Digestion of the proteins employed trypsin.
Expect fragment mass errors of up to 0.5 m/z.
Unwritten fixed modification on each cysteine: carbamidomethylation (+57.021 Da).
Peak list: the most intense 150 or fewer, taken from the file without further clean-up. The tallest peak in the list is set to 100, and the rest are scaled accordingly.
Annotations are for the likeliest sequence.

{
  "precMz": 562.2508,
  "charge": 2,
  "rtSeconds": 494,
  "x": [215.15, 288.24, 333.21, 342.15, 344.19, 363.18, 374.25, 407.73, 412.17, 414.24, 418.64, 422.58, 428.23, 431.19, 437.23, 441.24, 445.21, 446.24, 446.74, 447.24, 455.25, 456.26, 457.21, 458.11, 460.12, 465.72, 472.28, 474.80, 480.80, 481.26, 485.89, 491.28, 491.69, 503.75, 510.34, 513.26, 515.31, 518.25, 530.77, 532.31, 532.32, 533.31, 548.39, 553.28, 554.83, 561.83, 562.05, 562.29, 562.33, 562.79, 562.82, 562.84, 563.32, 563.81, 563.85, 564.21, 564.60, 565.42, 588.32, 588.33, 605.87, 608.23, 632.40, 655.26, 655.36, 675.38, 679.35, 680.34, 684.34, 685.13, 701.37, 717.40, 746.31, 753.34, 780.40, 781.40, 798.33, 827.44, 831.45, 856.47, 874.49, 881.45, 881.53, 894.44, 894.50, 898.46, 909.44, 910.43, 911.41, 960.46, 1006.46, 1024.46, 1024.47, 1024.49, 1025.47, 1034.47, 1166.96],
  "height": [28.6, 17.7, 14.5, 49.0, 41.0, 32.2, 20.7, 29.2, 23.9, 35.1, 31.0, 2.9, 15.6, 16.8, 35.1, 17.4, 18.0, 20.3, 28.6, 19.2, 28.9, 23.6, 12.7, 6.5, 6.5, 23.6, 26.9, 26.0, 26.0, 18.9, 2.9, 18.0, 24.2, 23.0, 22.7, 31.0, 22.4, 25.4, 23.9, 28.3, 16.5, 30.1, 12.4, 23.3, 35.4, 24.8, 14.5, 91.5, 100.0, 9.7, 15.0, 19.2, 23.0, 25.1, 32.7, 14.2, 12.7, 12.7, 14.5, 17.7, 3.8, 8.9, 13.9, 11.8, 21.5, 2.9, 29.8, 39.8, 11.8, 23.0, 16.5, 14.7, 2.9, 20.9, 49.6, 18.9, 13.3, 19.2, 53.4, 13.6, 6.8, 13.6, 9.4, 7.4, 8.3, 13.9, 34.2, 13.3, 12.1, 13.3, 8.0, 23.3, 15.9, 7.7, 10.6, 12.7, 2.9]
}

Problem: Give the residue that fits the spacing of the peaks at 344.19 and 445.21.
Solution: It works out to 101.02, which fits threonine (T) (residue mass 101.05).

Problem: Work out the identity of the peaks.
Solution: 288.24 [y2], 532.31 [y4], 679.35 [y5], 780.40 [y6], 909.44 [y7], 455.25 [y7++], 1024.46 [y8], 215.15 [b2], 344.19 [b3], 445.21 [b4], 1006.46 [y8-H2O], 553.28 [precursor-H2O++], 781.40 [y6 M+1], 910.43 [y7 M+1]

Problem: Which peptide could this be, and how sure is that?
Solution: VDETM(+15.99)DEIR
Certainty: 0.99
Not ruled out: none

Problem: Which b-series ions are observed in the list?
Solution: b2, b3 and b4.

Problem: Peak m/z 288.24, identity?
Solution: The peak at m/z 288.24 comes from y2, that is, the last 2 residues (IR), charge 1+.

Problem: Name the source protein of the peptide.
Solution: Vacuolar-sorting protein SNF7 (SNF7, P39929), residues 126 to 134.